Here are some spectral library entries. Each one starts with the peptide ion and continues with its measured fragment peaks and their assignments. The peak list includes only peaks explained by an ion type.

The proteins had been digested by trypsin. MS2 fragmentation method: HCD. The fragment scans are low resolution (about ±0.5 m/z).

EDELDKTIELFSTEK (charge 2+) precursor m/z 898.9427
102.09;36 <a1>
120.10;97 <imm. F>
147.16;119 <y1>
227.15;80 <b2-H2O>
245.11;102 <b2>
258.16;86 <y2-H2O>
276.16;103 <y2>
356.12;133 <b3-H2O>
357.16;39 <b3-H2O iso1>
374.13;292 <b3>
375.17;38 <b3 iso1>
377.23;122 <y3>
464.19;238 <y4>
465.18;49 <y4 iso1>
469.16;62 <b4-H2O>
487.20;32 <b4>
584.31;60 <b5-H2O>
598.30;51 <y10++>
602.16;100 <b5>
611.24;195 <y5>
612.26;34 <y5 iso1>
656.01;76 <y11++>
712.47;90 <y12++>
724.32;147 <y6>
725.28;47 <y6 iso1>
730.26;35 <b6>
768.06;123 <y13-H2O++>
777.10;294 <y13++>
813.32;95 <b7-H2O>
831.33;94 <b7>
832.36;47 <b7 iso1>
834.60;135 <y14++>
853.31;170 <y7>
854.34;80 <y7 iso1>
890.14;999 <prec-H2O++>
926.34;38 <b8-H2O>
966.41;107 <y8>
967.40;45 <y8 iso1>
1310.59;48 <y11>
1311.62;30 <y11 iso1>
Reliability: confident, 99%

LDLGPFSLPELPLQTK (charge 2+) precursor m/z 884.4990
120.12;36 <imm. F>
201.16;35 <a2>
229.10;72 <b2>
248.15;62 <y2>
314.15;75 <a3>
358.16;32 <y3-H2O>
371.14;41 <a4>
376.19;39 <y3>
399.21;63 <b4>
468.13;30 <a5>
568.25;33 <y5-H2O>
569.30;51 <y5-NH3>
586.27;480 <y5>
587.21;200 <y5 iso1>
615.25;59 <a6>
643.24;35 <b6>
699.38;95 <y6>
712.25;69 <b7-H2O>
730.26;78 <b7>
731.19;32 <b7 iso1>
825.36;55 <b8-H2O>
828.39;30 <y7>
843.38;50 <b8>
907.45;46 <y8-H2O>
925.45;999 <y8>
926.46;539 <y8 iso1>
Reliability: confident, 99%